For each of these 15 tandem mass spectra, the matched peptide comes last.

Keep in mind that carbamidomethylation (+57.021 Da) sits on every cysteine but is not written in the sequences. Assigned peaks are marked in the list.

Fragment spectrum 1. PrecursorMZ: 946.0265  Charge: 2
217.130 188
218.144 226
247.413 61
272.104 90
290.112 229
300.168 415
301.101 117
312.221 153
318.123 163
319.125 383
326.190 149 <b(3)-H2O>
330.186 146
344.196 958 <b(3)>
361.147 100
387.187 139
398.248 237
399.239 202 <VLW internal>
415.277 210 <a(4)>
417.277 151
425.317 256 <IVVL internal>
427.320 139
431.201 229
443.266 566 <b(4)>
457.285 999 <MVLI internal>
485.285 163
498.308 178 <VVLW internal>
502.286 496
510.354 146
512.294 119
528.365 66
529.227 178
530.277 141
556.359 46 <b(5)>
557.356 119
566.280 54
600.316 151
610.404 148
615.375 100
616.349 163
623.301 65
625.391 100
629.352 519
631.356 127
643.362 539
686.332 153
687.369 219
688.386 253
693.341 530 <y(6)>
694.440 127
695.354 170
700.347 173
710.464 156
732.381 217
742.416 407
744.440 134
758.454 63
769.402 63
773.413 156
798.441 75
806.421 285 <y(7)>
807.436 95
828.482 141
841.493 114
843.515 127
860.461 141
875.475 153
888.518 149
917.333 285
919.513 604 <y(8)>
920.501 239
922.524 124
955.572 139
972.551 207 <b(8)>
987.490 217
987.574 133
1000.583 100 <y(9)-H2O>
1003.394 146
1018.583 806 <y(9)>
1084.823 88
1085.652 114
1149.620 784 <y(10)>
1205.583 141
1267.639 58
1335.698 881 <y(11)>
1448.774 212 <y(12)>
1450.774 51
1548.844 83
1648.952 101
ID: MIVVLWMVLIAGTMWK
ID confidence: confident
Taxon: Mus musculus

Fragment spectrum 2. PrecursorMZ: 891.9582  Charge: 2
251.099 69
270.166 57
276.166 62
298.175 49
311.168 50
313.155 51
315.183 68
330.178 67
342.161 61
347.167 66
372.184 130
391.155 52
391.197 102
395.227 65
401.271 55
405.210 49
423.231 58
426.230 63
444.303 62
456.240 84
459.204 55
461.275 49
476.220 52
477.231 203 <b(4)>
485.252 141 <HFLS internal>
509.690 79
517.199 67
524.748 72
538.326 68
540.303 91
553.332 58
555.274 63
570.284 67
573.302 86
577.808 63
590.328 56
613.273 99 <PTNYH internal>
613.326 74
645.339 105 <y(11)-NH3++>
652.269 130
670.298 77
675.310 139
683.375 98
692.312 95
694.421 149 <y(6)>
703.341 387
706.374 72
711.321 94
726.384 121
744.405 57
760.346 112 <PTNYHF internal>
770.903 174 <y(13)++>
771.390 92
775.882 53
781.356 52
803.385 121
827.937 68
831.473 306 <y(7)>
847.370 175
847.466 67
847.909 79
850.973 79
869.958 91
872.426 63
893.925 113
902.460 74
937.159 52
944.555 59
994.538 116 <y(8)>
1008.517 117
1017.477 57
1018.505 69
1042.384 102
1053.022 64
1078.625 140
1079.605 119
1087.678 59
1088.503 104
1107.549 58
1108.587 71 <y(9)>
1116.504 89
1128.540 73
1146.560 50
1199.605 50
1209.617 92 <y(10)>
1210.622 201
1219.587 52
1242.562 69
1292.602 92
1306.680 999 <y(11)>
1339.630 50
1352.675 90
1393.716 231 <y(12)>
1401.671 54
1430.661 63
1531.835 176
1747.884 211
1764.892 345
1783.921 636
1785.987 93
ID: ELFSPTNYHFLSSLK
ID confidence: confident
Taxon: Mus musculus

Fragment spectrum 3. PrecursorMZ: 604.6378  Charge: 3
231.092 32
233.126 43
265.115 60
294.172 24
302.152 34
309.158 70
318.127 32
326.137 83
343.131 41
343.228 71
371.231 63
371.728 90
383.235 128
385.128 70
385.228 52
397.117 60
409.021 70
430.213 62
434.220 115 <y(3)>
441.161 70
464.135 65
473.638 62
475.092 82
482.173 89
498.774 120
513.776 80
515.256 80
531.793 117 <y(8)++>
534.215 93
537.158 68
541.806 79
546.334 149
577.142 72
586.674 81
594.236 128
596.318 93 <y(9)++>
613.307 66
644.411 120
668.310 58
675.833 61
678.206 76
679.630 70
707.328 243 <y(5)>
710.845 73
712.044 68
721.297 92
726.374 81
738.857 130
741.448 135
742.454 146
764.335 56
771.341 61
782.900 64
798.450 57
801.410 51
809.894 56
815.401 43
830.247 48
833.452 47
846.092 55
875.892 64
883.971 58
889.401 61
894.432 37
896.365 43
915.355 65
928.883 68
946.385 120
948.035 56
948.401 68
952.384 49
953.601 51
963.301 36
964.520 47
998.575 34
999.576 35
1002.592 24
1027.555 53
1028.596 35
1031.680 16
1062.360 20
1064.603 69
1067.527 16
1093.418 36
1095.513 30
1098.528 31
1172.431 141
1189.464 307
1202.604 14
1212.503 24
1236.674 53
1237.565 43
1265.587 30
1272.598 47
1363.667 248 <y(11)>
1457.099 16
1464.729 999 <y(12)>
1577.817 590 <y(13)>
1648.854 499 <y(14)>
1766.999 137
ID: YALTGDEVKKICMQR
ID confidence: probable

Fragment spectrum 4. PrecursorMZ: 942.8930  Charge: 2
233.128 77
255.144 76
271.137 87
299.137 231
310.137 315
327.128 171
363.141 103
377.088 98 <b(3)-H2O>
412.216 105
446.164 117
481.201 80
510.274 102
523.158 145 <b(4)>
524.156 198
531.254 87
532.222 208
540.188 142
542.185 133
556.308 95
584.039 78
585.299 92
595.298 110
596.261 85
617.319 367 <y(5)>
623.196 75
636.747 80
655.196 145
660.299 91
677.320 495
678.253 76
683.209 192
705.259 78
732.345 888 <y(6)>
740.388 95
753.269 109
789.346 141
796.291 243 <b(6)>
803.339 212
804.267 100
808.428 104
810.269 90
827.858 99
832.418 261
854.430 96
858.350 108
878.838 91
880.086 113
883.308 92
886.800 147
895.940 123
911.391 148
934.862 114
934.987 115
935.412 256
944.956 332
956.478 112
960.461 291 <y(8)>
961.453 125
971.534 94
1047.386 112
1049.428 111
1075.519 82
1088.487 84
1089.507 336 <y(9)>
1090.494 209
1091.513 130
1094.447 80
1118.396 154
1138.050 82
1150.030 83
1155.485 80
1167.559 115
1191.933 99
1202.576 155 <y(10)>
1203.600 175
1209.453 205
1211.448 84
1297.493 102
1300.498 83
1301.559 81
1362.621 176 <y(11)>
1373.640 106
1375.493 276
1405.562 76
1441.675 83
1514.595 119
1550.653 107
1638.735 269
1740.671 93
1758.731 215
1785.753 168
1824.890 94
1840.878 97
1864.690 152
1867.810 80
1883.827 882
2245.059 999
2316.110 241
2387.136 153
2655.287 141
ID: CSM(ox)QCLEEVDALEER
ID confidence: probable
Taxon: Mus musculus

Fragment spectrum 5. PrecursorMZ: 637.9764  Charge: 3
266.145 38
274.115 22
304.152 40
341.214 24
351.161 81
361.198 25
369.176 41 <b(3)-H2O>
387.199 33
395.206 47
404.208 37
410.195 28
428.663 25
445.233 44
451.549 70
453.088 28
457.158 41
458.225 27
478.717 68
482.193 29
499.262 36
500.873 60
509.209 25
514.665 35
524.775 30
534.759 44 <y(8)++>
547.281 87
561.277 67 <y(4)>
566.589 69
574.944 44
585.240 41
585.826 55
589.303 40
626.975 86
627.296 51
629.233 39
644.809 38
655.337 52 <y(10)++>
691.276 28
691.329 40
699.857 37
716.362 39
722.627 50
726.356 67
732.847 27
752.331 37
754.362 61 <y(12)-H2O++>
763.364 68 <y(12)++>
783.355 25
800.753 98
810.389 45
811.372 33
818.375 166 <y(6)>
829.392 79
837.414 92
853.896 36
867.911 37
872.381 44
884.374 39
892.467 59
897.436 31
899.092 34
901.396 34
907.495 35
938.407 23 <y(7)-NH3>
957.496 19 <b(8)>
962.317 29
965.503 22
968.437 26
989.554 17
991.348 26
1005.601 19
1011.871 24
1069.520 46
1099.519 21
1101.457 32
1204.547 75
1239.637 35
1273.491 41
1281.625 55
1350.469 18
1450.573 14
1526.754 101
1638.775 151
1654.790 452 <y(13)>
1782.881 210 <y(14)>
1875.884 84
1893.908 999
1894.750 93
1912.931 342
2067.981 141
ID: EKEESLQLHQEAWER
ID confidence: confident
Taxon: Mus musculus

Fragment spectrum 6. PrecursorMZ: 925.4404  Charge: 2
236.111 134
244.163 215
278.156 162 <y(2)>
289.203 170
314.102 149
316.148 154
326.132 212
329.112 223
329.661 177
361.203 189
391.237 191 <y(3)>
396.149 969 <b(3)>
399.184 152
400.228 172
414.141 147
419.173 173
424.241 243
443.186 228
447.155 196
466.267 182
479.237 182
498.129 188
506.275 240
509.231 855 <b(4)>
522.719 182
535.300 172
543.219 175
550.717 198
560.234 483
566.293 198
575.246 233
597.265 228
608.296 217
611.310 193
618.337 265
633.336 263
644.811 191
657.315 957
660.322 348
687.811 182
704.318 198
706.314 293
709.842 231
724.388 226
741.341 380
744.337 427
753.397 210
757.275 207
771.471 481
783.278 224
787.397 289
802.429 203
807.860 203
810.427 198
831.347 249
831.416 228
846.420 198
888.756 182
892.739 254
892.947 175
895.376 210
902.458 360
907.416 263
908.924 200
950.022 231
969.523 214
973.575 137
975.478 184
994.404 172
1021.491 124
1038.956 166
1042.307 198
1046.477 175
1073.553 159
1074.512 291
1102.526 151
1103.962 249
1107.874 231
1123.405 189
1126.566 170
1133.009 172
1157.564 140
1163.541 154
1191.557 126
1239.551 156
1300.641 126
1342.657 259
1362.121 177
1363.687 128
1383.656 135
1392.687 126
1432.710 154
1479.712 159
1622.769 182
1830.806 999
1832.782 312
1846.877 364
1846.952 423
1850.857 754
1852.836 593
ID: EHEISMLSQMSWLMK
ID confidence: probable
Taxon: Mus musculus

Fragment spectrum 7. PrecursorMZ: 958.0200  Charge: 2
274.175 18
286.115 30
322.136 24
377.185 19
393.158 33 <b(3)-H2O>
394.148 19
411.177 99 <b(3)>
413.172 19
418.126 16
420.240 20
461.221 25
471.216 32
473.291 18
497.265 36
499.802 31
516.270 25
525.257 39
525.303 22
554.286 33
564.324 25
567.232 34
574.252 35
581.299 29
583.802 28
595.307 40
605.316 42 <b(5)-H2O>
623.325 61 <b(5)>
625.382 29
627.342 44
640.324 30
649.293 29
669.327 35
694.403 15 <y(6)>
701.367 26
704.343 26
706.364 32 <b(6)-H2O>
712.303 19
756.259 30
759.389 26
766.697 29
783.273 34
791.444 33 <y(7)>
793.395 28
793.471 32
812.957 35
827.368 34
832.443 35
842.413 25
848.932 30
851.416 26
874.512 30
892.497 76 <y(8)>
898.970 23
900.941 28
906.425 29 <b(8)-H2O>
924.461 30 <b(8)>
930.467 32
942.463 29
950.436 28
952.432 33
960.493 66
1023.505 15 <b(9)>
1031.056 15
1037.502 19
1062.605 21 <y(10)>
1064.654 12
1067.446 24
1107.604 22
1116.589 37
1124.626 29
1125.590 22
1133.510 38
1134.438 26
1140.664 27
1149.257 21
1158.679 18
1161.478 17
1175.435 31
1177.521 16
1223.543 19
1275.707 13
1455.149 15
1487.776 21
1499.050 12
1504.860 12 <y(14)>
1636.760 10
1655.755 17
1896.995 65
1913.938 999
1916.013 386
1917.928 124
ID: CLHIVTEAVTPLGTYLK
ID confidence: probable
Taxon: Mus musculus

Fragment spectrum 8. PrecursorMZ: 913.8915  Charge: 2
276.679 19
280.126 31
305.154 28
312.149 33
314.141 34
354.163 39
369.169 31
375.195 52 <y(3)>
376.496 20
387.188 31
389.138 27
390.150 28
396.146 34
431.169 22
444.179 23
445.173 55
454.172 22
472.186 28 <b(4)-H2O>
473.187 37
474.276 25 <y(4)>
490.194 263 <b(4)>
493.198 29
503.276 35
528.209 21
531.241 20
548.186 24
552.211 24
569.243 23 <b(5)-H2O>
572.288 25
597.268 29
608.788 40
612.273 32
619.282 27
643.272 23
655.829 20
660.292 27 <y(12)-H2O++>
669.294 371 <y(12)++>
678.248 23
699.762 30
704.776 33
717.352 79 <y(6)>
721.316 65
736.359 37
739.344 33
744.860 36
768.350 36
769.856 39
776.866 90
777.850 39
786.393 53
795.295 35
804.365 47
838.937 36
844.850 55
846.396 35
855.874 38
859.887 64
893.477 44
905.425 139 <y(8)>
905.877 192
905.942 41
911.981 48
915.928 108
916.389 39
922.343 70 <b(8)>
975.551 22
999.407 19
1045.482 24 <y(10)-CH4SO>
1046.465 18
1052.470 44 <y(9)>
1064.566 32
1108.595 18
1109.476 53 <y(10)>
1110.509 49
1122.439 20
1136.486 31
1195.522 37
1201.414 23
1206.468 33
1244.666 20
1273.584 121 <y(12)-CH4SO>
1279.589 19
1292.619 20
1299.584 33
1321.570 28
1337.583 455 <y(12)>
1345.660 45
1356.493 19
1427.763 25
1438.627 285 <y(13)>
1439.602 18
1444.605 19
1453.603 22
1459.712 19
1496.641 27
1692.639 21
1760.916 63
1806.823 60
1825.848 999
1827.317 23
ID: DCLTPMGM(ox)TSENVAER
ID confidence: confident
Taxon: Mus musculus

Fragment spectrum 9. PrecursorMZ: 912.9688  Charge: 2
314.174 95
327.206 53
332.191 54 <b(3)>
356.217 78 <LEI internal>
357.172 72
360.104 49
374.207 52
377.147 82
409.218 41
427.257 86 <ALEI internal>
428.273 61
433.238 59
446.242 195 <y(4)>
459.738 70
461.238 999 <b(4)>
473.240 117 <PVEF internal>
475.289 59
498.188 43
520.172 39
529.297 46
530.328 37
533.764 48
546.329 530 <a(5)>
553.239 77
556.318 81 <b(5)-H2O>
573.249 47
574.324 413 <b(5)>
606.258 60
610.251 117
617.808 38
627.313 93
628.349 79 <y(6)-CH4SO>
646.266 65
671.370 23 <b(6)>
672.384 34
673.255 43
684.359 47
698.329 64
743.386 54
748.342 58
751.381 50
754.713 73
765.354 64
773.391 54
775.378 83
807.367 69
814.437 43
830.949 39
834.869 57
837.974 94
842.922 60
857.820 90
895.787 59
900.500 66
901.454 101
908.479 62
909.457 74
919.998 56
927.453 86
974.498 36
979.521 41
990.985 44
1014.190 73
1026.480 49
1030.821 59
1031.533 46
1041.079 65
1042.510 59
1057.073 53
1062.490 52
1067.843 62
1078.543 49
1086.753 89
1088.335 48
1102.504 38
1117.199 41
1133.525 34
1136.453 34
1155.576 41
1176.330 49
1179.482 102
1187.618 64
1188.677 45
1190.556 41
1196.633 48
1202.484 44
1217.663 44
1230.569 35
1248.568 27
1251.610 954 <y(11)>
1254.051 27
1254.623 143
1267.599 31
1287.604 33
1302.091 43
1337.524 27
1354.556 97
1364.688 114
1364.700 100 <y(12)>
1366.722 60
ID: FALEIPVEFSM(ox)VPMAK
ID confidence: probable
Taxon: Mus musculus

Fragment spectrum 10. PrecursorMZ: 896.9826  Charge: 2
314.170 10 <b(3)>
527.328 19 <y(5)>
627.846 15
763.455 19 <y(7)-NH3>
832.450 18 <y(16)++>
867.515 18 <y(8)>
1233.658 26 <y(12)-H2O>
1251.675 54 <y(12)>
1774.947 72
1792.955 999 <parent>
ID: EALVEPASESPRPALAR
ID confidence: probable
Taxon: Mus musculus

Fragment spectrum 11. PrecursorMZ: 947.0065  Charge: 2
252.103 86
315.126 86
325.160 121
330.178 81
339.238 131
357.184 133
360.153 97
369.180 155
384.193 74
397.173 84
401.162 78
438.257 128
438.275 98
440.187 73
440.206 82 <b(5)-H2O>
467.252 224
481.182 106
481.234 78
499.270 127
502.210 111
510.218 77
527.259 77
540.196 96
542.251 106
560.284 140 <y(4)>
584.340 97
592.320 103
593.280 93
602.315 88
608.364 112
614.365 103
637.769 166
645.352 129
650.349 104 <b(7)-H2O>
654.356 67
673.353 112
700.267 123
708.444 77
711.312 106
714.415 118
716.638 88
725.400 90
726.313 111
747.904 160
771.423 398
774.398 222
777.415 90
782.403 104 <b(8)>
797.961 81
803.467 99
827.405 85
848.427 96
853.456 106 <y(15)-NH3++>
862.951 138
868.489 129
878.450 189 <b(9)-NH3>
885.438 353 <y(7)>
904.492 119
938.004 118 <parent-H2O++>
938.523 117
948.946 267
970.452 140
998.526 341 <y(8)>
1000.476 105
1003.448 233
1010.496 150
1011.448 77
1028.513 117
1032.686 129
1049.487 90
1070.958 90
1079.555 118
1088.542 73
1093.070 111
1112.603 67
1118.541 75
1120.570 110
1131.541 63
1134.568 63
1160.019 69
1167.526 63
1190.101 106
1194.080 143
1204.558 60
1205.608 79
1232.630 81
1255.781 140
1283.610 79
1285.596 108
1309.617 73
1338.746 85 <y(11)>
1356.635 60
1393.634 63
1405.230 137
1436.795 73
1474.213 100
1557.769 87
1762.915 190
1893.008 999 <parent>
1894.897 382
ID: VAETGPLNLIDPIHEFK
ID confidence: probable
Taxon: Mus musculus

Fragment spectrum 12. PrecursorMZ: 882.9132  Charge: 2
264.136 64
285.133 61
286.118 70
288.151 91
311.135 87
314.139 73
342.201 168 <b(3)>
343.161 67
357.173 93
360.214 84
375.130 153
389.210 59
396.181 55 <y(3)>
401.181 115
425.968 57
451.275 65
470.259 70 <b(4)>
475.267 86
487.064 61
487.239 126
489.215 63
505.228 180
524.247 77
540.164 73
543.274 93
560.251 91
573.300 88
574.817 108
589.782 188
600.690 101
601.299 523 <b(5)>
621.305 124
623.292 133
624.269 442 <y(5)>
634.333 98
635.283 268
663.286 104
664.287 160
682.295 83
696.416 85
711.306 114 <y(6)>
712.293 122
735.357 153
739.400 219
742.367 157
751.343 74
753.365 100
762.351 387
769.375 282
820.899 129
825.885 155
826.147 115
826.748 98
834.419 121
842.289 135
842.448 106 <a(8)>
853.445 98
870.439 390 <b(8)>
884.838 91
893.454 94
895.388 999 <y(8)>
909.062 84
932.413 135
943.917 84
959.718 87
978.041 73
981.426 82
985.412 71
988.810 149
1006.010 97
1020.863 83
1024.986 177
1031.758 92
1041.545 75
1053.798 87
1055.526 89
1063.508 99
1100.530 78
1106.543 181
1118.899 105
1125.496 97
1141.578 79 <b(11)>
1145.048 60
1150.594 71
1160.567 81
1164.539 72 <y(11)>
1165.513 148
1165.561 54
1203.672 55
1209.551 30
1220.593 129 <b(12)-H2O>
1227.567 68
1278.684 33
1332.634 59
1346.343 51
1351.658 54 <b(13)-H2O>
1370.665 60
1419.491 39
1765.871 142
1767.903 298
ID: ILDQMPATPSSPMYVD
ID confidence: probable
Taxon: Mus musculus

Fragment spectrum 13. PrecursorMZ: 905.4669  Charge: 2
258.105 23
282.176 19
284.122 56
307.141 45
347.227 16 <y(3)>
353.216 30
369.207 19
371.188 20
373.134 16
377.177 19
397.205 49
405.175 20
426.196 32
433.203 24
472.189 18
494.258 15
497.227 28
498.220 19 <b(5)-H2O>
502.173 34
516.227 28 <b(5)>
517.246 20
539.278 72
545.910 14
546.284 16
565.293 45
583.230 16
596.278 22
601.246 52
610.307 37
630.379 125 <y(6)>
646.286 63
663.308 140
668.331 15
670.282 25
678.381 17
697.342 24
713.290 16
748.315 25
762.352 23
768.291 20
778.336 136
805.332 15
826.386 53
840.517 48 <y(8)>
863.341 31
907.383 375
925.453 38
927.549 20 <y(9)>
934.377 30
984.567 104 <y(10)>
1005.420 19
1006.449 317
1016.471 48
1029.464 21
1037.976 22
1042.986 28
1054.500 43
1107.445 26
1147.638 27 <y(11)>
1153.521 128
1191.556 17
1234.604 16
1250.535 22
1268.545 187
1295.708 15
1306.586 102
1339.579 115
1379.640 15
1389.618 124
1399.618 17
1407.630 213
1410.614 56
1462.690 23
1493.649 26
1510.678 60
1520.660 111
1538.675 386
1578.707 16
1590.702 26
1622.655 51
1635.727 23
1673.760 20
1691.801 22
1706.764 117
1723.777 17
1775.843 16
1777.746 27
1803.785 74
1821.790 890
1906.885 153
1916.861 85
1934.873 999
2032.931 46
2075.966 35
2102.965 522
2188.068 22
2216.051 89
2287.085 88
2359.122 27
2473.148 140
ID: ASLEDFYGSPIPSVSLK
ID confidence: probable
Taxon: Mus musculus

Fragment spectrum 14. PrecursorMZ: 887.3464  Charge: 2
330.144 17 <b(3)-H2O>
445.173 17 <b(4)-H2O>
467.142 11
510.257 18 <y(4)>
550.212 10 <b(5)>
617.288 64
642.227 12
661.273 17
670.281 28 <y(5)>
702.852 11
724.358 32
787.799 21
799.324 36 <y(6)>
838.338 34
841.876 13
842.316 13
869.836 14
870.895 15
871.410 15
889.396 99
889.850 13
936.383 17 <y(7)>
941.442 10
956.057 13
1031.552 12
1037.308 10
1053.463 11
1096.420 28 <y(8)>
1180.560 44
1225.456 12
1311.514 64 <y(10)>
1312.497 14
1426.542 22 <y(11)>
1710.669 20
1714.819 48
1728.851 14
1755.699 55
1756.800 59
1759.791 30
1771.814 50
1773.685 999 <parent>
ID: (ac)-GTFDSQCHECFESK
ID confidence: probable
Taxon: Mus musculus

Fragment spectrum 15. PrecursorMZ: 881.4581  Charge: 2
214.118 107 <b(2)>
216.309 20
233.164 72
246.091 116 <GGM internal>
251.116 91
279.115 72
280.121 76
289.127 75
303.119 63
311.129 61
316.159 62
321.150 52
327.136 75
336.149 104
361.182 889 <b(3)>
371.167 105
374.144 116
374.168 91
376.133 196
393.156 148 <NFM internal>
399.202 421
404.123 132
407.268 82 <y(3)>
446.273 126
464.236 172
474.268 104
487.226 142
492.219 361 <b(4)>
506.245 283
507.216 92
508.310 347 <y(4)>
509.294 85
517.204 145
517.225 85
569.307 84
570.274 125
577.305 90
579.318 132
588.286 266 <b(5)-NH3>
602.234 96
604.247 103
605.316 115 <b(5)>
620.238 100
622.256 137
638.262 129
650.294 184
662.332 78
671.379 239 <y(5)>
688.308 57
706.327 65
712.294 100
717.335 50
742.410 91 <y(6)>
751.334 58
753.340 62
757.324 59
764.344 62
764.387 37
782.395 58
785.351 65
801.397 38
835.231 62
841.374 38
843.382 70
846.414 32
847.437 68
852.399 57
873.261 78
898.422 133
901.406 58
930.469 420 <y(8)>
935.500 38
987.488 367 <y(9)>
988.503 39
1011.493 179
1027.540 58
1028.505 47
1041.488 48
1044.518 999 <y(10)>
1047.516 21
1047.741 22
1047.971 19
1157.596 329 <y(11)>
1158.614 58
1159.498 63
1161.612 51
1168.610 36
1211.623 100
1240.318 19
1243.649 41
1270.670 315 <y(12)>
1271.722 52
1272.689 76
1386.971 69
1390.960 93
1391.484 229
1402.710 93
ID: VNFMIIGGGMAYTFLK
ID confidence: confident
Taxon: Mus musculus

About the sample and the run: Sample from Mus musculus. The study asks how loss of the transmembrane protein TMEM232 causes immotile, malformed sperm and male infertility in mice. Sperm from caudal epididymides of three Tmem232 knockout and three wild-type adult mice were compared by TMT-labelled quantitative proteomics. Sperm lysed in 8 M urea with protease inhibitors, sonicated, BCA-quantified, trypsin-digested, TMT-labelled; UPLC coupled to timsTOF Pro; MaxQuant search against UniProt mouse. Cleavage enzyme: trypsin. Instrument for these spectra: timsTOF Pro. Multiply charged fragments may be listed at their singly charged m/z, since the data were charge-deconvoluted.